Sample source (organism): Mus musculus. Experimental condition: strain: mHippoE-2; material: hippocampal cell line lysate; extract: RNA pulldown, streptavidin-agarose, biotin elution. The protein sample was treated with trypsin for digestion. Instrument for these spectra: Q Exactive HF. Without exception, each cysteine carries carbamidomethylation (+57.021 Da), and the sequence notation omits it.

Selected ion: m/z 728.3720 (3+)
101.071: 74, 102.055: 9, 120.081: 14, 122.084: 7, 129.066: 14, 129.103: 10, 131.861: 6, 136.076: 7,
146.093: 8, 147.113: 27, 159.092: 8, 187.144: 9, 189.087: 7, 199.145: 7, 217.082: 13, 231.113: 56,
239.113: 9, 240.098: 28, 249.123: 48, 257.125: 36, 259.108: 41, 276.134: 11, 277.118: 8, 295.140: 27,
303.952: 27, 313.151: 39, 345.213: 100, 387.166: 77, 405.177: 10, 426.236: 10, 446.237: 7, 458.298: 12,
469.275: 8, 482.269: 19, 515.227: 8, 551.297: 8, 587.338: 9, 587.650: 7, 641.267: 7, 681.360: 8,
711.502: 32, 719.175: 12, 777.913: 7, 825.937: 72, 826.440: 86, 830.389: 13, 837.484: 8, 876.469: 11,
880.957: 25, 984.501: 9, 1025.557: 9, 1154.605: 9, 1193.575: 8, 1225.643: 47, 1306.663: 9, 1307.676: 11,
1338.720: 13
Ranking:
1. EFQQPSQIAESTIHEIPTK - high
PTMs: none
Formula: C96H151N25O33
Error: +1.6 ppm
Explained intensity: 70%
Backbone bonds with an ion: 12 of 18
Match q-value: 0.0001
From protein: Centrosomal protein of 170 kDa (Cep170, Q6A065)
Location: 246-264
Species: Mus musculus
Residues the ladder does not order: E1-F2, P5-Q7, S11-T12, I13-H14, P17-T18
Annotated peaks: 101.071: Q immonium, 102.055: a1, 120.081: F immonium, 129.103: y1-H2O, 147.113: y1, 189.087: ST internal, 217.082: ES internal, 249.123: a2, 257.125: QQ internal, 259.108: b2-H2O, 276.134: FQ internal, 277.118: b2, 295.140: QPS-H2O internal, 313.151: QPS internal, 345.213: y3, 387.166: b3-H2O, 405.177: b3, 426.236: PSQI internal, 458.298: y4, 515.227: b4-H2O, 587.338: y5, 825.937: y15++, 826.440: y15++ isotope, 837.484: y7, 880.957: y16-H2O++, 1025.557: y9, 1154.605: y10, 1225.643: y11, 1338.720: y12